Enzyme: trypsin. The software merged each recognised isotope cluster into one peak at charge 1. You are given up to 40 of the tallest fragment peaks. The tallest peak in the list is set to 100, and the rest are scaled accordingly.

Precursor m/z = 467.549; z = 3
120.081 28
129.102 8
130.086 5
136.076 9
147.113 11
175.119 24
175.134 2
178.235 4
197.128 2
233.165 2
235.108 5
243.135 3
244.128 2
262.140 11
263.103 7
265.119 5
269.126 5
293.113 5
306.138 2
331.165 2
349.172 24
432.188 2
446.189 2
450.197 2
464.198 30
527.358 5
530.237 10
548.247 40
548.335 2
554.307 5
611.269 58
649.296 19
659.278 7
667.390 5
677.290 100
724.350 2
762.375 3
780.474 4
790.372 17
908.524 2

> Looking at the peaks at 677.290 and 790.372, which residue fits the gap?
The distance between the peaks is 113.082, which fits the residue mass of leucine or isoleucine (L/I), 113.084.

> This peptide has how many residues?
11 residues long.

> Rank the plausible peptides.
ERFDEIFDSDK - 0.99

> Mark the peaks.
677.290 → b(5)
611.269 → y(5)
548.247 → b(4)
464.198 → y(4)
120.081 → Imm-F
349.172 → y(3)
649.296 → a(5)
790.372 → b(6)
147.113 → y(1)
262.140 → y(2)
530.237 → b(4)-H2O
129.102 → y(1)-H2O
659.278 → b(5)-H2O
263.103 → int FD
269.126 → b(2)-NH3
235.108 → int FD-CO
130.086 → y(1)-NH3
762.375 → a(6)
243.135 → int EI
724.350 → y(6)
306.138 → y(5)^2
244.128 → y(2)-H2O
446.189 → y(4)-H2O
331.165 → y(3)-H2O